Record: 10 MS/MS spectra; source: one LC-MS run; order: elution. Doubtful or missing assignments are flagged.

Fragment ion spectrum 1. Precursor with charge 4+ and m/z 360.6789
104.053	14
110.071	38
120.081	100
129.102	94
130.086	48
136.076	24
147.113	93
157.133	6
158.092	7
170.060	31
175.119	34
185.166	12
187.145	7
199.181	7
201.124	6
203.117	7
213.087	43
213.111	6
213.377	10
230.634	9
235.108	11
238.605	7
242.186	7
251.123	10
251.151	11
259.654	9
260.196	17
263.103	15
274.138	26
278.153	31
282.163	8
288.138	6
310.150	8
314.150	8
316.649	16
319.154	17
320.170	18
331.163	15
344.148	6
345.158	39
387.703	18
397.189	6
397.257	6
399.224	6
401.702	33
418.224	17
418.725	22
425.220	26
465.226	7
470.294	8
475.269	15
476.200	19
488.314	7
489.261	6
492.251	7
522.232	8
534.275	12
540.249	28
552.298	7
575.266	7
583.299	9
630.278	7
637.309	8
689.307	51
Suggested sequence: SHHNVGGLPDFMK picked at isotope +1
P(correct): 99%
Modifications: none
Ion assignments: immonium M = 104.053 | immonium H = 110.071 | immonium F = 120.081 | y1-H2O = 129.102 | y1-NH3 = 130.086 | y1 = 147.113 | int PD = 213.087 | y3++ = 213.111 | int DF-CO = 235.108 | b4++ = 238.605 | int DF = 263.103 | y2 = 278.153 | b5++ = 288.138 | y5-H2O++ = 310.150 | b6++ = 316.649 | y5++ = 319.154 | b3-H2O = 344.148 | b7++ = 345.158 | b8++ = 401.702 | y3 = 425.220 | b4 = 476.200 | y4-H2O = 522.232 | y4 = 540.249 | b5 = 575.266 | y5 = 637.309 | b7 = 689.307

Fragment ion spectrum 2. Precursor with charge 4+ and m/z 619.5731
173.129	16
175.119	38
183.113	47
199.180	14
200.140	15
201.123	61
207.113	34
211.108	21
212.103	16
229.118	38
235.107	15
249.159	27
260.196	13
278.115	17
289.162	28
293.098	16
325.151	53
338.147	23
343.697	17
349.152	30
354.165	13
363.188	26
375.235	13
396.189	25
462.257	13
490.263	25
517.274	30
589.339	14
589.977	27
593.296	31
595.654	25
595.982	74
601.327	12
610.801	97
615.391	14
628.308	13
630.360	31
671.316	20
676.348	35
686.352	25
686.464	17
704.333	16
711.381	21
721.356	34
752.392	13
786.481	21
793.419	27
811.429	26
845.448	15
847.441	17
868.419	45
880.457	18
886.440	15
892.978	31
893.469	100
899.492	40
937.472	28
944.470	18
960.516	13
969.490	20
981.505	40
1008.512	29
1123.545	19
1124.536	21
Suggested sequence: EVNAYIPGEGHN(deam)LQEHSIVLVR
P(correct): 25%
Other possibilities: EVNAYIPGEGHNLQEHSIVLVR picked at isotope +1 (15%); EVNAYIPGEGHNLQ(deam)EHSIVLVR (10%)
Ion assignments, taking the likeliest candidate: y1 = 175.119 | a2 = 201.123 | b2-H2O = 211.108 | b2 = 229.118 | b3-H2O = 325.151 | int NAY = 349.152 | b4-H2O = 396.189 | y16+++ = 595.982 | y6 = 686.464 | y16++ = 893.469

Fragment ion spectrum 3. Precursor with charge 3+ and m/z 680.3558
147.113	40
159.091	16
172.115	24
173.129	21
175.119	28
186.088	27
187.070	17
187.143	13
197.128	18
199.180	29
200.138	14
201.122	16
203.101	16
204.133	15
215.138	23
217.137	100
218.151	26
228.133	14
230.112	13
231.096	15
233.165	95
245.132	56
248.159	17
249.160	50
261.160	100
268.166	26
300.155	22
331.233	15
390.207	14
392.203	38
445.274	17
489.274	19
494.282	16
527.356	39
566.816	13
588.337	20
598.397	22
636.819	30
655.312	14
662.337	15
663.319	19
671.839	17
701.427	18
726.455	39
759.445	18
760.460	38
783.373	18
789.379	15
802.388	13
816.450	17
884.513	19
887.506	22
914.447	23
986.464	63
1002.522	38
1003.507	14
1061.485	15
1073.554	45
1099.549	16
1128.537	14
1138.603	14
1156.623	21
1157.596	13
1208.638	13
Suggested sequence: MIFITAGM(ox)GGGTGTGAAPVIAK picked at isotope +2
P(correct): 90%
Modifications: oxidation on M8
Ion assignments: y1 = 147.113 | y2-H2O = 200.138 | y2-NH3 = 201.122 | a2 = 217.137 | y2 = 218.151 | int TAG = 230.112 | b2 = 245.132 | int APV = 268.166 | y3 = 331.233 | b3 = 392.203 | y5 = 527.356 | y6 = 598.397 | y16-H2O++ = 671.839 | y8 = 726.455 | y10 = 884.513 | y14-H2O = 1138.603 | y14 = 1156.623

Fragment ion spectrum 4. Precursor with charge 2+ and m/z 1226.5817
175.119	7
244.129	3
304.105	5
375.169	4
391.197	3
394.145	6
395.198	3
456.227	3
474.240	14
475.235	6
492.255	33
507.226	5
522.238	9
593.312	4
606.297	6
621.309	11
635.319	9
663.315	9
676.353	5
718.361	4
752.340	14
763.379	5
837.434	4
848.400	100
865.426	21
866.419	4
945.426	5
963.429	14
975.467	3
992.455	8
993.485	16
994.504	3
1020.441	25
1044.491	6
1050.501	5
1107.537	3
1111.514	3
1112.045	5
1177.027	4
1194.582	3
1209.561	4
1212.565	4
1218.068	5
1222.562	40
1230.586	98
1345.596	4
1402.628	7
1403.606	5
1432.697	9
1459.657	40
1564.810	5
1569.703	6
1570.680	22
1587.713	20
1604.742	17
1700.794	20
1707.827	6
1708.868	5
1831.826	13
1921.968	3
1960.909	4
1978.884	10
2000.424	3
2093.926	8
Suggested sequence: VMKDFMIQGGDPLGN(deam)GQGNPGYR
P(correct): 99%
Modifications: deamidation on N15
Ion assignments: y1 = 175.119 | int KD = 244.129 | int MKD = 375.169 | int KDF = 391.197 | int DFM = 394.145 | y3 = 395.198 | b4-H2O = 456.227 | b4 = 474.240 | y4-NH3 = 475.235 | y4 = 492.255 | int DFMI = 507.226 | int MKDF = 522.238 | a5 = 593.312 | y5 = 606.297 | b5 = 621.309 | y6 = 663.315 | b6 = 752.340 | a7 = 837.434 | y8 = 848.400 | b7 = 865.426 | y9 = 963.429 | b8-H2O = 975.467 | b8 = 993.485 | y10 = 1020.441 | b9 = 1050.501 | b10 = 1107.537 | y21++ = 1111.514 | y22++ = 1177.027 | p-NH3++ = 1218.068 | b11 = 1222.562 | y12 = 1230.586 | y13 = 1345.596 | y14 = 1402.628 | b13 = 1432.697 | y15 = 1459.657 | y16-H2O = 1569.703 | y16-NH3 = 1570.680 | y16 = 1587.713 | b15 = 1604.742 | y17 = 1700.794 | y18 = 1831.826 | b19 = 1960.909 | y19 = 1978.884 | y20 = 2093.926

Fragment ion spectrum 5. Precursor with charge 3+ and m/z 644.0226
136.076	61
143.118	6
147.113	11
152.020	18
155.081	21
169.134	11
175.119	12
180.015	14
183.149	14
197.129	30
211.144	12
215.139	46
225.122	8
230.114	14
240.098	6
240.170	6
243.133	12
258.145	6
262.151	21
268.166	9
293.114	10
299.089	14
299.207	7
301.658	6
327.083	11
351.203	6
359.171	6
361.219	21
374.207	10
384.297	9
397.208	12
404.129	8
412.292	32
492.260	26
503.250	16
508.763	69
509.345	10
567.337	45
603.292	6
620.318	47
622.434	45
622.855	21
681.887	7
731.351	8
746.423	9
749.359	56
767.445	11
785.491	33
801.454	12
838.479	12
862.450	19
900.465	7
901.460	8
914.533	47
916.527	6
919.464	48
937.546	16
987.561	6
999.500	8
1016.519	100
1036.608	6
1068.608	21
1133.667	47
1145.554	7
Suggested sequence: KGIIPIYEPGLE(me)AM(ox)VNR
P(correct): 50%
Other possibilities: KGIIPIYEPGLEAM(ox)VNR(me) (20%)
These differ only in where the modification sits.
Ion assignments, taking the likeliest candidate: immonium Y = 136.076 | int PG = 155.081 | y1 = 175.119 | int IP-CO = 183.149 | int IP = 211.144 | int PGL = 268.166 | int YE = 293.114 | b3 = 299.207 | int PIY = 374.207 | a4 = 384.297 | int EPGL = 397.208 | b4 = 412.292 | int PIYE = 503.250 | y9++ = 508.763 | b5 = 509.345 | b6 = 622.434 | y6-H2O = 731.351 | y6 = 749.359 | b7 = 785.491 | y7 = 862.450 | y8-H2O = 901.460 | b8 = 914.533 | y8 = 919.464 | y9-NH3 = 999.500 | y9 = 1016.519 | b10 = 1068.608 | y10 = 1145.554

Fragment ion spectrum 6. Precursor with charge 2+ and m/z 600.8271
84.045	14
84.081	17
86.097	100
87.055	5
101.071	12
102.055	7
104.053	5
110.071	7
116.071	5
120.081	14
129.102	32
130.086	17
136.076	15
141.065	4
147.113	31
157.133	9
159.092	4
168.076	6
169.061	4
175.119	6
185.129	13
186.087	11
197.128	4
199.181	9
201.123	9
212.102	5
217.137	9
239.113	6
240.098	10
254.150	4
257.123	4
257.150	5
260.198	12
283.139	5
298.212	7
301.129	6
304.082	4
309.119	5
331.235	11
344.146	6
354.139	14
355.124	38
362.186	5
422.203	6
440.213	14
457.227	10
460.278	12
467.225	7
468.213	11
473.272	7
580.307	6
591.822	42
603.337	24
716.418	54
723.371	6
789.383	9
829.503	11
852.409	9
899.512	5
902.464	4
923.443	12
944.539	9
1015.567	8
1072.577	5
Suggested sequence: QGADILE(me)EALK
P(correct): 90%
Modifications: methylation on E7
Ion assignments: immonium E-H2O = 84.045 | immonium K-NH3 = 84.081 | immonium L/I = 86.097 | a1 = 101.071 | immonium E = 102.055 | y1-H2O = 129.102 | y1-NH3 = 130.086 | y1 = 147.113 | int AL-CO = 157.133 | b2-H2O = 168.076 | b2-NH3 = 169.061 | int AL = 185.129 | b2 = 186.087 | b3-H2O = 239.113 | b3-NH3 = 240.098 | b3 = 257.123 | int LE(me) = 257.150 | y2 = 260.198 | y3 = 331.235 | int E(me)EA = 344.146 | b4-H2O = 354.139 | b4-NH3 = 355.124 | int LE(me)EA = 457.227 | y4 = 460.278 | b5-H2O = 467.225 | b5-NH3 = 468.213 | b6-H2O = 580.307 | p-H2O++ = 591.822 | y5 = 603.337 | y6 = 716.418 | b7-H2O = 723.371 | y7 = 829.503 | b8-H2O = 852.409 | b9-H2O = 923.443 | y8 = 944.539 | y9 = 1015.567 | y10 = 1072.577

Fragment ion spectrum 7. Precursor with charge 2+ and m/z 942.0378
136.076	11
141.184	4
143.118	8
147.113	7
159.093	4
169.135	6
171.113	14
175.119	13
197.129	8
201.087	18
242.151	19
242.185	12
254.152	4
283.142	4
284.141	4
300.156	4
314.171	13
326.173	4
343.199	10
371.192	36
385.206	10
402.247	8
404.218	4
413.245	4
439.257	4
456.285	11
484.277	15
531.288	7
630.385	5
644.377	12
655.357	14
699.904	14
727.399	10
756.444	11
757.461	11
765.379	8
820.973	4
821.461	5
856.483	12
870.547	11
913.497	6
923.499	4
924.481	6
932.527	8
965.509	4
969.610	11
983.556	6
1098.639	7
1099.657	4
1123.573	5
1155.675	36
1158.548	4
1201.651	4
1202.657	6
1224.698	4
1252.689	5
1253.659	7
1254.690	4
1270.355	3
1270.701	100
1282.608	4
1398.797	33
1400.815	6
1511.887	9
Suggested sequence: AVAELKN(deam)GEVLLLENLR picked at isotope +1
P(correct): 90%
Modifications: deamidation on N7
Ion assignments: a2 = 143.118 | b2 = 171.113 | y1 = 175.119 | int AE = 201.087 | b3 = 242.151 | int LK = 242.185 | int VAE = 300.156 | int AEL = 314.171 | a4 = 343.199 | b4 = 371.192 | y3 = 402.247 | a5 = 456.285 | b5 = 484.277 | y4 = 531.288 | y5 = 644.377 | y12++ = 699.904 | b7 = 727.399 | y13++ = 756.444 | y6 = 757.461 | y14++ = 820.973 | y15++ = 856.483 | y7 = 870.547 | p-H2O++ = 932.527 | y8 = 969.610 | y10 = 1155.675 | y11-H2O = 1252.689 | y11 = 1270.701 | y12 = 1398.797 | y13 = 1511.887

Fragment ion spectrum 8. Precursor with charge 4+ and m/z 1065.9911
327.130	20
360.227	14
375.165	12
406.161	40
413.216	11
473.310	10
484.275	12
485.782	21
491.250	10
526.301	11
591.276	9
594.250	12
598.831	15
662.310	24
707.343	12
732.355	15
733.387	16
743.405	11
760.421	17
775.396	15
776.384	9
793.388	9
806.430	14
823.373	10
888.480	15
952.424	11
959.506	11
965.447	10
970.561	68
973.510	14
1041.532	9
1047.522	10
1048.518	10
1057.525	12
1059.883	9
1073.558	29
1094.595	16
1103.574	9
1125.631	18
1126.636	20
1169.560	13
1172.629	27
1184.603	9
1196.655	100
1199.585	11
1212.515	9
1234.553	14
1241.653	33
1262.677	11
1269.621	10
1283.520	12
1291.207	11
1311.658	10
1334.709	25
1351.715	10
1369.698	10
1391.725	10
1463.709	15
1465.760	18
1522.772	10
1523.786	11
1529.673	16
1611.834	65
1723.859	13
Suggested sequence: VFPYNATFEEMEAWN(deam)PDAYFISNGPGDPEPLTDAIAAAK picked at isotope +1
P(correct): 75%
Other possibilities: VFPYNATFEEMEAWNPDAYFISNGPGDPEPLTDAIAAAK picked at isotope +2 (10%); VFPYNATFEEMEAWNPDAYFISN(deam)GPGDPEPLTDAIAAAK picked at isotope +1 (5%)
Either deamidation, or the instrument picked a heavier isotope.
Ion assignments, taking the likeliest candidate: int GPGD = 327.130 | y4 = 360.227 | int PYN = 375.165 | int FEE = 406.161 | y5 = 473.310 | y10++ = 485.782 | y12++ = 598.831 | int PDAYFI = 707.343 | y15++ = 733.387 | y8-NH3 = 743.405 | y8 = 760.421 | b7 = 793.388 | y10 = 970.561 | y12 = 1196.655 | y15 = 1465.760 | y16 = 1522.772 | y16 isotope = 1523.786 | b13 = 1529.673 | y18 = 1723.859

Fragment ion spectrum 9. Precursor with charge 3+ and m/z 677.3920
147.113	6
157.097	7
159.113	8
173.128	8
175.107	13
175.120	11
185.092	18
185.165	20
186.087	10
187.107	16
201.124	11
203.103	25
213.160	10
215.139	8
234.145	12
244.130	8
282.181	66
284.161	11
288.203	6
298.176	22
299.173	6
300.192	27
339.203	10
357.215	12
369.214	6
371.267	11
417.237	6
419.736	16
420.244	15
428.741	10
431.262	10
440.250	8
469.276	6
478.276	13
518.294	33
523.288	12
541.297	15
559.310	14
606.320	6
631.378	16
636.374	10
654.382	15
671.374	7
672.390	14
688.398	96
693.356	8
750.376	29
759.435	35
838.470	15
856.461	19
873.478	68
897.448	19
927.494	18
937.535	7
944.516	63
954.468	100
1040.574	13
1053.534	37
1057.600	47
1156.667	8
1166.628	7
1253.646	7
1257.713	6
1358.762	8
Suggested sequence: TTLTAAITTVLANAGLSE(me)LR
P(correct): 90%
Modifications: methylation on E18
Ion assignments: int TV-CO = 173.128 | a2 = 175.107 | y1 = 175.120 | b2-H2O = 185.092 | int VL-CO = 185.165 | int AN = 186.087 | int TV = 201.124 | b2 = 203.103 | int VL = 213.160 | int TL = 215.139 | int TAA = 244.130 | y2 = 288.203 | b3-H2O = 298.176 | int LAN = 299.173 | int LTAA = 357.215 | b4 = 417.237 | y3 = 431.262 | y4 = 518.294 | b6-H2O = 541.297 | b6 = 559.310 | y5 = 631.378 | b7-H2O = 654.382 | b7 = 672.390 | y6 = 688.398 | y7 = 759.435 | y8 = 873.478 | y9-NH3 = 927.494 | y9 = 944.516 | y10-NH3 = 1040.574 | y10 = 1057.600 | y11 = 1156.667 | y12 = 1257.713 | y13 = 1358.762

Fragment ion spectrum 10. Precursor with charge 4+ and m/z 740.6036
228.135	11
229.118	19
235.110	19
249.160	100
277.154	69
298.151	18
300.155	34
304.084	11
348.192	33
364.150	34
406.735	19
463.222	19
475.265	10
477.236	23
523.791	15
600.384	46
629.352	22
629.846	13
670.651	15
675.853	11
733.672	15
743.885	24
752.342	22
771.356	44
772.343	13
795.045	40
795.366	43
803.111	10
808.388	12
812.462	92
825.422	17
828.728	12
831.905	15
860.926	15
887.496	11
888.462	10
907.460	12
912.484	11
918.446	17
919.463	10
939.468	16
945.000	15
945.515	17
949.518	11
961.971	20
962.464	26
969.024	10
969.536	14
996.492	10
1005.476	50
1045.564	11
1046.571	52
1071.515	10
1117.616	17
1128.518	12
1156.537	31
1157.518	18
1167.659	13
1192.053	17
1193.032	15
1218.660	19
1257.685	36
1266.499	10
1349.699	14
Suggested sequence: IYAEVAGGGMSSDAYHMTAPHPDGIGVVR picked at isotope +1
P(correct): 99%
Modifications: none
Ion assignments: int VAG = 228.135 | int EV = 229.118 | int YA = 235.110 | a2 = 249.160 | b2 = 277.154 | int AEV = 300.155 | b3 = 348.192 | int YAE = 364.150 | y8++ = 406.735 | int YAEV = 463.222 | y9++ = 475.265 | b4 = 477.236 | y10++ = 523.791 | y6 = 600.384 | y19+++ = 670.651 | y14++ = 743.885 | y22+++ = 752.342 | y23+++ = 771.356 | y24+++ = 795.045 | y8 = 812.462 | y15++ = 825.422 | y16++ = 860.926 | y17++ = 918.446 | y9 = 949.518 | y18++ = 961.971 | y18++ isotope = 962.464 | y19++ = 1005.476 | y10 = 1046.571 | y11 = 1117.616 | y23++ = 1156.537 | y24++ = 1192.053 | y12 = 1218.660 | y13 = 1349.699

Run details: Derived from Maribacter sp. MAR_2009_72. The digesting enzyme was trypsin. Spectra were acquired by HCD fragmentation; the instrument was Q Exactive HF.